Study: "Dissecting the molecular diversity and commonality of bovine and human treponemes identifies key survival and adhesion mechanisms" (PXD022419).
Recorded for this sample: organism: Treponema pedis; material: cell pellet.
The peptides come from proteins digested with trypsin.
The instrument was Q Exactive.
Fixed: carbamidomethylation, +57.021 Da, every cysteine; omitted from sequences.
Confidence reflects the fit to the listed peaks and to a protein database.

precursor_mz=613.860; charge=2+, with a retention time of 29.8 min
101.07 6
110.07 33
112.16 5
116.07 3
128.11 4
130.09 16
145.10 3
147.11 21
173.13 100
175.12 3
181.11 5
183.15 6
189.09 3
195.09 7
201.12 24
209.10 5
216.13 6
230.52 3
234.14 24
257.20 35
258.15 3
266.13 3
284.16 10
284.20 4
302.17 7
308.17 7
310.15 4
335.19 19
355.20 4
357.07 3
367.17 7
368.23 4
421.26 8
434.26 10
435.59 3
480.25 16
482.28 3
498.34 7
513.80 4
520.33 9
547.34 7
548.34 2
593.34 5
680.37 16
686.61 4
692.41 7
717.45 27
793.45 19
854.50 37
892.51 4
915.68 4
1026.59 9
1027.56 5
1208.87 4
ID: TVTAHGLIVTSK
Posterior probability: 0.99
Other possibilities: none close
PTMs: none
Molecular formula: C54H95N15O17
Calculated mass: 1225.7030 Da
Bonds covered: 9 of 11
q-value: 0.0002
Protein: Transcription elongation factor GreA (greA, S5ZYJ4)
Position in protein: 729-740
Observed mass: 1225.705 Da
Residues the ladder does not order: T1-V2, G6-L7
Fragment assignments: 110.07 (imm(H)), 130.09 (y1-NH3), 147.11 (y1), 173.13 (a2), 181.11 (int(AH-CO)), 189.09 (int(TS)), 195.09 (int(HG)), 201.12 (b2), 209.10 (int(AH)), 216.13 (y2-H2O), 234.14 (y2), 266.13 (int(AHG)), 284.16 (b3-H2O), 284.20 (int(GLI)), 302.17 (b3), 308.17 (int(HGL)), 310.15 (int(TAH)), 335.19 (y3), 355.20 (b4-H2O), 367.17 (int(TAHG)), 421.26 (int(HGLI)), 434.26 (y4), 513.80 (y10++), 547.34 (y5), 680.37 (b7), 717.45 (y7), 793.45 (b8), 854.50 (y8), 892.51 (b9), 1026.59 (y10)